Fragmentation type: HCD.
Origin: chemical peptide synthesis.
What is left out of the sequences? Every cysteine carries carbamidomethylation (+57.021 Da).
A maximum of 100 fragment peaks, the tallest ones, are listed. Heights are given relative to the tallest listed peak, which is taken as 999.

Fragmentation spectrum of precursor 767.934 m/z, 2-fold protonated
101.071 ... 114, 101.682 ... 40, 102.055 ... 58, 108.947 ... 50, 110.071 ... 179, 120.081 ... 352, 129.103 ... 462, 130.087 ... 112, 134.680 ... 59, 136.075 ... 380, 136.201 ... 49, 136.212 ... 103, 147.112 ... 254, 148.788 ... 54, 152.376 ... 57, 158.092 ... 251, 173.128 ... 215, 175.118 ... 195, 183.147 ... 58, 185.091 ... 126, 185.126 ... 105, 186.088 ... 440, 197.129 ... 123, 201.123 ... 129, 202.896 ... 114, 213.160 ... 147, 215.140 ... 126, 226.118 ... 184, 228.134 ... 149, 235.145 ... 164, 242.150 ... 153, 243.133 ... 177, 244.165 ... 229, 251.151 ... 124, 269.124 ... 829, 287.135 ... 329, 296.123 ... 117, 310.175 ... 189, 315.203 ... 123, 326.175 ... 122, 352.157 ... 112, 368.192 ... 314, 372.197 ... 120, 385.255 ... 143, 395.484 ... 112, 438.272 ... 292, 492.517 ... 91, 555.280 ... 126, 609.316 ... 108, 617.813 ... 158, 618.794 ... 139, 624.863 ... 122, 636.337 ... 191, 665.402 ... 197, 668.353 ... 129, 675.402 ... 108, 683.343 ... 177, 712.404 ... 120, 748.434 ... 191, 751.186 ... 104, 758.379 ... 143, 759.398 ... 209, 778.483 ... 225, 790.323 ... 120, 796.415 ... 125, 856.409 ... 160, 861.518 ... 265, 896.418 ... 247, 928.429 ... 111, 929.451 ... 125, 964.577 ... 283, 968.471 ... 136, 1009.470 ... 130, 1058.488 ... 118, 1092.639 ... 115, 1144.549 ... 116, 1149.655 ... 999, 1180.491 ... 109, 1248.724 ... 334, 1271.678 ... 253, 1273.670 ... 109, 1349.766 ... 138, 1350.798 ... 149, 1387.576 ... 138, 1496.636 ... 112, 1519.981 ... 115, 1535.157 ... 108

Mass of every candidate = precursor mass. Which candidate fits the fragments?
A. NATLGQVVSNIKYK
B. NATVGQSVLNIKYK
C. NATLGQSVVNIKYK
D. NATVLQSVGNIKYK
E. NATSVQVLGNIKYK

Option B. Per candidate, the matched b and y ions number 10 for A, 14 for B, 10 for C, 11 for D and 10 for E.

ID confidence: very strong
Peak annotations:
imm. Q: 101.071
y1-H2O: 129.103
y1-NH3: 130.087
imm. Y: 136.075
y1: 147.112
a2: 158.092
b2: 186.088
b3-H2O: 269.124
b3: 287.135
y2: 310.175
b4-H2O: 368.192
y3: 438.272
y11++: 624.863
y5: 665.402
y12++: 675.402
y6: 778.483
y8: 964.577
y9: 1092.639
y10: 1149.655
y11: 1248.724
y12: 1349.766